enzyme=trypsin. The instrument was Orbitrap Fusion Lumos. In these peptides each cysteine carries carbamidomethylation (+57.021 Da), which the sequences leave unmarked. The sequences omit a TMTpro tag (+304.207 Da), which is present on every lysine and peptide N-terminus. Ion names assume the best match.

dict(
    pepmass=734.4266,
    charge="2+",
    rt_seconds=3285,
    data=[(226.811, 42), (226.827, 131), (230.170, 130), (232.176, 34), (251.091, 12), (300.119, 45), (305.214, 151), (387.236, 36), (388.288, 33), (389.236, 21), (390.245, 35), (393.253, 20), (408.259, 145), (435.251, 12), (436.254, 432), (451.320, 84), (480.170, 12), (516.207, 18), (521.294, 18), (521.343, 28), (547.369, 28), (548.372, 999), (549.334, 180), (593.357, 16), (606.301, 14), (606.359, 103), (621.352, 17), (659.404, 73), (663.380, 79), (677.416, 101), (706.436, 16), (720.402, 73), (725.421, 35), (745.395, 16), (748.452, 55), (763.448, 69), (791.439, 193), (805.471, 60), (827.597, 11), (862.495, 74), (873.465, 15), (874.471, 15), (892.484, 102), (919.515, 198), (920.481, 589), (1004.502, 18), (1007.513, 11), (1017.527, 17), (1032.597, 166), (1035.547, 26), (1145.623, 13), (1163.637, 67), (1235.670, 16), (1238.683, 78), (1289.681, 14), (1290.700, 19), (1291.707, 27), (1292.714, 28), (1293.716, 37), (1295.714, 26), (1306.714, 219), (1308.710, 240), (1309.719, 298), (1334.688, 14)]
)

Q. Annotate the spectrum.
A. 451.320 y1; 548.372 y2; 677.416 y3; 748.452 y4; 805.471 y5; 862.495 y6; 919.515 y7; 1032.597 y8; 436.254 b1; 549.334 b2; 606.359 b3; 663.380 b4; 720.402 b5; 791.439 b6; 920.481 b7; 1017.527 b8; 659.404 y3-H2O; 408.259 a1; 521.343 a2; 763.448 a6; 892.484 a7; 725.421 p-H2O++; 305.214 intact tag

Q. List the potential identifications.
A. MLGGGAEPK
Estimated probability: 99%

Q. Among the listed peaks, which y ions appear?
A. y1, y2, y3, y4, y5, y6, y7 and y8.

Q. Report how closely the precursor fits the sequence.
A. We calculate m/z 734.4279, so the error is -1.8 ppm.

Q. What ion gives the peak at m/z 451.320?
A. It is y1 at m/z 451.320: the last residue (K), charge 1+.